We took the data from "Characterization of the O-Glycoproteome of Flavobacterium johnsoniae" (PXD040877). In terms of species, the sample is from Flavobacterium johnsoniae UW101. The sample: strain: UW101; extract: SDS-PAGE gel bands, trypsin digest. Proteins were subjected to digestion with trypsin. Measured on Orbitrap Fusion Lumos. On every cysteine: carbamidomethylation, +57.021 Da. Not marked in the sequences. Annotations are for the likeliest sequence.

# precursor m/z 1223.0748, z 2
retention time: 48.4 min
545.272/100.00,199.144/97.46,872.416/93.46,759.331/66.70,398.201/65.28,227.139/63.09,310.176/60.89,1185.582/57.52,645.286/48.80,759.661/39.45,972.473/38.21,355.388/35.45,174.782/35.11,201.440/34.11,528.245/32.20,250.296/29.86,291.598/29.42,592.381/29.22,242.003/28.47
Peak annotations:
- 310.176: y2 +YK
- 645.286: y5 +YGD
- 759.331: y6 +N
- 872.416: y7 +L
- 1185.582: y10 +DVV
- 227.139: b2 +(+26)-SL
- 398.201: b4 +GN
- 545.272: b5 +F
- 528.245: b5-NH3
- 199.144: a2
Match: (+26)-SLGNFAQGECGIDVVLNYGDYK
Confidence: 0.35
Neutral mass: 2444.135 Da